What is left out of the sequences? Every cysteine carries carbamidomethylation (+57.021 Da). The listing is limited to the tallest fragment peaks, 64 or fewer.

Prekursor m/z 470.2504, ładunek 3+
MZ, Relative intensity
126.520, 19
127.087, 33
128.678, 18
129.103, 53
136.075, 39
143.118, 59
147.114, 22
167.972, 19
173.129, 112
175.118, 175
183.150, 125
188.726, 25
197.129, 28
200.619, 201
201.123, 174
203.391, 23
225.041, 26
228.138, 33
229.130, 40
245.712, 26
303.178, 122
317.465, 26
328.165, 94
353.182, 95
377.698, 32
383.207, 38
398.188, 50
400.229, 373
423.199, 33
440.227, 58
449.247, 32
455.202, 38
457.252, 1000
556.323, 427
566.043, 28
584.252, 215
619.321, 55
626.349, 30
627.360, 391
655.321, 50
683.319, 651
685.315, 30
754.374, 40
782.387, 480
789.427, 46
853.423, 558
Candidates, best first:
* M[+15.9949]LHGEVVAVGPGAR - 0.99
PTMs: oxidation on M1; Calculated mass: 1407.7293 Da; Error: +0.1 ppm; Share of listed intensity explained: 81%; Bonds covered: 10 of 13; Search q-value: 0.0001; Protein: 10 kDa heat shock protein, mitochondrial (Hsp10, A0A7G9U7K3); Residues: 41-54; Protein's organism: Trichoplusia ni
Marked peaks: 175.118 [y(1)], 197.129 [b(2)-CH4SO], 200.619 [y(4)(2+)], 229.130 [y(5)(2+)], 303.178 [y(3)], 383.207 [y(4)-NH3], 398.188 [b(3)], 400.229 [y(4)], 423.199 [internal HGEV], 440.227 [y(5)-NH3], 455.202 [b(4)], 457.252 [y(5)], 556.323 [y(6)], 584.252 [b(5)], 619.321 [b(6)-CH4SO], 627.360 [y(7)], 655.321 [a(6)], 683.319 [b(6)], 782.387 [b(7)], 789.427 [b(8)-CH4SO], 853.423 [b(8)]

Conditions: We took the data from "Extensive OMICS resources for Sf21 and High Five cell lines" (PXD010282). The study's record names Spodoptera frugiperda and Trichoplusia ni. The proteins underwent trypsin digestion. Charge deconvolution was applied to those fragments whose charge was readable.